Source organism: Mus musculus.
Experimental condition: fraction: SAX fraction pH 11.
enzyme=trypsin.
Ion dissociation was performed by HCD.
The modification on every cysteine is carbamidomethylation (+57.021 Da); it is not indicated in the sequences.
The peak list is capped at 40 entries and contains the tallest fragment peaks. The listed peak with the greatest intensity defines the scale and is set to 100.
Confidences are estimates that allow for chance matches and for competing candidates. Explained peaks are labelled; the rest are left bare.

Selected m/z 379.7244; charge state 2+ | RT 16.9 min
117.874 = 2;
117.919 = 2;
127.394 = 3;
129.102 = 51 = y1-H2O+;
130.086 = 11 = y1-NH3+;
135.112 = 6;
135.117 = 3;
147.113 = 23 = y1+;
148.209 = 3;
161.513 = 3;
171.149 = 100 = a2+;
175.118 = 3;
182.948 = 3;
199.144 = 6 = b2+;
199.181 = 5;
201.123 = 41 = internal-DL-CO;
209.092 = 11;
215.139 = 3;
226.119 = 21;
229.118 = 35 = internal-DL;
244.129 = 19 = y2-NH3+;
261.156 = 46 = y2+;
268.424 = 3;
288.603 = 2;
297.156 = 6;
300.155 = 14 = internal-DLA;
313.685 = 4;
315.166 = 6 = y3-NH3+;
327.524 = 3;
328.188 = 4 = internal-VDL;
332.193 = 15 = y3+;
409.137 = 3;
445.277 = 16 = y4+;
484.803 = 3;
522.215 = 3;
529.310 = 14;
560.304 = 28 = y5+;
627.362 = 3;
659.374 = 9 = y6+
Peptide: VVDLANK (prob. 99%)
Mods: none; Chemical formula: C33H59N9O11; Calculated mass: 757.4334 Da; Mass error: +1.1 ppm; Bond coverage: 6 of 6; From protein: Epithelial splicing regulatory protein 1 (Esrp1, Q3US41); Position in protein: 37-43; Neutral mass: 757.434 Da